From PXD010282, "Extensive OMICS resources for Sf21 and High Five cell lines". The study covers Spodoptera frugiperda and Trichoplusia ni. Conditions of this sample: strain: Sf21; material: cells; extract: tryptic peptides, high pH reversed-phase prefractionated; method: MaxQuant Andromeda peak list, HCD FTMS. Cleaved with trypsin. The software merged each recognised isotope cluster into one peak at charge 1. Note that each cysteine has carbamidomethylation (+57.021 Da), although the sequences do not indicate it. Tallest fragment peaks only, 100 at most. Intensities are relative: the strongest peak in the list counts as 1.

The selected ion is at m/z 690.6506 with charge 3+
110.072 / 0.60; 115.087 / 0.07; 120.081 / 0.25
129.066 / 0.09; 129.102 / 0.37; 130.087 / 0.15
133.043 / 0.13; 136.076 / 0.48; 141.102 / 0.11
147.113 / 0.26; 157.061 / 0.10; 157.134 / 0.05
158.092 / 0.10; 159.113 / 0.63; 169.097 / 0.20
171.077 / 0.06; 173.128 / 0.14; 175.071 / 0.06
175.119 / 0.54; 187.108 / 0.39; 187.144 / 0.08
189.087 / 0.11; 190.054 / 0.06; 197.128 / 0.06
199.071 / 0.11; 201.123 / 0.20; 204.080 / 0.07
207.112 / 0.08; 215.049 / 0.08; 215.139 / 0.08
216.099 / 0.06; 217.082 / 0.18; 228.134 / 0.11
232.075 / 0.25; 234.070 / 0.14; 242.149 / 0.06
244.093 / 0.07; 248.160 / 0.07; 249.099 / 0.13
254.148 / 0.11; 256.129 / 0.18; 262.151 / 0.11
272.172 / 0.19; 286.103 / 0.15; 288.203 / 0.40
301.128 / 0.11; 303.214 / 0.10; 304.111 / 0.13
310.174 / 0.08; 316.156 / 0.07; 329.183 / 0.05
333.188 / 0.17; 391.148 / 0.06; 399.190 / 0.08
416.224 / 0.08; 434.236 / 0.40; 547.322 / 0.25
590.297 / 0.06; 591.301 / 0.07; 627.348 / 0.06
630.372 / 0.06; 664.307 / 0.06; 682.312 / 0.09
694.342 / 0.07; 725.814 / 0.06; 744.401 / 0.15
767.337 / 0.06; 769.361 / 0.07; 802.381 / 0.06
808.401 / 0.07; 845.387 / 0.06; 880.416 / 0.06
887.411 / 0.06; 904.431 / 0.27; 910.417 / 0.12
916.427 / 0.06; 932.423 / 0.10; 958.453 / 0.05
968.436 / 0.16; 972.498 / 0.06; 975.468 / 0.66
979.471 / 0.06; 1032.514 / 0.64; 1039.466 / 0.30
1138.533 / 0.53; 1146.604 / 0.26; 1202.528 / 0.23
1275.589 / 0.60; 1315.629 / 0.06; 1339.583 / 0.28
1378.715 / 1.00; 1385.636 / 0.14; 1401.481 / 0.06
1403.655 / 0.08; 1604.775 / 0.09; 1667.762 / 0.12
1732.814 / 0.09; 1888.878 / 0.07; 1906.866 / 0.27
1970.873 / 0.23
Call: VSSESLQHYACNM(+15.99)LTASR
Reliability: confident, 99%
Modified residues: oxidation on M13
Theoretical neutral mass: 2068.9306 Da
Cleavages seen: 13 of 17
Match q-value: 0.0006
Observed mass: 2068.930 Da
Order not fixed by the main ion series: S3-E4, S5-Q7, N12-M13
Assigned peaks:
ion	m/z
Imm-H	110.07
Imm-C(cam)	133.04
Imm-Y	136.08
y1-NH3	158.09
a2	159.11
b2-H2O	169.10
y1	175.12
b2	187.11
b3-H2O	256.13
y2	262.15
int(SSE-H2O)	286.10
int(SSE)	304.11
int(SLQ)	329.18
y3	333.19
int(SSES)	391.15
y4-H2O	416.22
y4	434.24
y5	547.32
y12-NH3²⁺	725.81
y7-CH4SO	744.40
y7	808.40
y8-CH4SO	904.43
y8	968.44
y9-CH4SO	975.47
y9	1039.47
y10-CH4SO	1138.53
y10	1202.53
y11-CH4SO	1275.59
y11	1339.58
y12-CH4SO	1403.66
y14	1667.76
y15-CH4SO	1732.81
y17-CH4SO	1906.87
y17	1970.87